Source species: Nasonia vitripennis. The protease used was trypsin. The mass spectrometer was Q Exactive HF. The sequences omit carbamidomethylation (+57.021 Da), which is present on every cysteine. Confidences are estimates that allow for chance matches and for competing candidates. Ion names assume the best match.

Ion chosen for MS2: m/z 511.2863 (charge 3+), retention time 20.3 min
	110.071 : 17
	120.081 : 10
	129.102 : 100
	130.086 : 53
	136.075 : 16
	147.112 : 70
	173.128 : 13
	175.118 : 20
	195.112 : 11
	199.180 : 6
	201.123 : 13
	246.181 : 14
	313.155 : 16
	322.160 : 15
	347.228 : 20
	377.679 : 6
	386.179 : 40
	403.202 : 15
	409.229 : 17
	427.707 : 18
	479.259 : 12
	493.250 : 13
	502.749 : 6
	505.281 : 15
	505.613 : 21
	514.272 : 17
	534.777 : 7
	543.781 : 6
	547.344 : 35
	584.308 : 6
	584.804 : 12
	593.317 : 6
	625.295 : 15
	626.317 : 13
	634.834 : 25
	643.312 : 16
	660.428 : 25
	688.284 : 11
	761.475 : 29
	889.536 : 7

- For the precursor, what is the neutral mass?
  M = (m/z − 1.00728) × 3 = 1530.837 Da.

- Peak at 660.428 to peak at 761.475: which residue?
  gap=101.047; residue=threonine (T); residue mass=101.048

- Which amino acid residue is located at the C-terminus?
  K, lysine.

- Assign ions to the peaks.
  147.112  y1
246.181  y2
347.228  y3
547.344  y5
660.428  y6
761.475  y7
889.536  y8
386.179  b3
514.272  b4
643.312  b5
322.160  b5^2
543.781  b9^2
593.317  b10^2
129.102  y1-H2O
130.086  y1-NH3
313.155  b5-H2O^2
377.679  b6-NH3^2
427.707  b7-H2O^2
534.777  b9-H2O^2
584.308  b10-H2O^2
584.804  b10-NH3^2
634.834  b11-H2O^2
505.281  precursor-H2O^3
505.613  precursor-NH3^3
173.128  internal TV-CO
201.123  internal TV

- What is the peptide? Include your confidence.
  RNDKEQTLTVTVK 99%

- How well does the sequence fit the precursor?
  With a calculated m/z of 511.2861, the error comes to +0.3 ppm.

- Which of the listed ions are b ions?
  b3, b4, b5, b9 and b10.

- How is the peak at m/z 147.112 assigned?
  At m/z 147.112 the ion is y1, which denotes the last residue (K), charge 1+.

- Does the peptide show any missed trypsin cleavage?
  Total missed: 2 (after R1 and K4).